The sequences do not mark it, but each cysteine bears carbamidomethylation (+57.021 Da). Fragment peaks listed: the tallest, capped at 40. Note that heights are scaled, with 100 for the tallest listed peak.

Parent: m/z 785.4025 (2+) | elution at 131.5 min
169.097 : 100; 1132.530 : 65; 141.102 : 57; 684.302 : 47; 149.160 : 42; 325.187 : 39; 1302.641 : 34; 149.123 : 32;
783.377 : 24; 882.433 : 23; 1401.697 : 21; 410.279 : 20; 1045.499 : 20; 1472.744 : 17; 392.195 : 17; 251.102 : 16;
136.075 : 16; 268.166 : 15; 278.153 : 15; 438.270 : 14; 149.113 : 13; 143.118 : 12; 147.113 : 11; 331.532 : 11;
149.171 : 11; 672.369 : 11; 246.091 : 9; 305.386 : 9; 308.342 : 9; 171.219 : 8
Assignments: immonium Y at 136.075, a(2) at 141.102, y(1) at 147.113, b(2) at 169.097, internal NM at 246.091, internal SY at 251.102, b(3) at 268.166, y(2) at 278.153, b(4) at 325.187, y(3) at 392.195, a(5) at 410.279, b(5) at 438.270, y(5) at 684.302, y(6) at 783.377, y(7) at 882.433, y(8) at 1045.499, y(9) at 1132.530, y(11) at 1302.641, y(12) at 1401.697, y(13) at 1472.744
Candidate sequences:
1) PAVGISYVVYENMK (secure)
Formula: C72H112N16O21S; Matched intensity: 79%; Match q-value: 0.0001; Source protein: Mitochondrial adenyl nucleotide antiporter SLC25A24 (SLC25A24, Q6NUK1); Position in protein: 456-469; Specificity: one end was not made by the enzyme; Order not shown by the fragments: Y10-E11

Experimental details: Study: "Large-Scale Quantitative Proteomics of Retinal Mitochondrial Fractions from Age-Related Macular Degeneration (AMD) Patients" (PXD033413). Organism of origin: Homo sapiens. Recorded for this sample: material: retinal pigment epithelium, organelle-enriched fraction; clinical group: no AMD (Minnesota Grading System stage 1). Proteolytic enzyme: trypsin. Instrument: Orbitrap Fusion Lumos.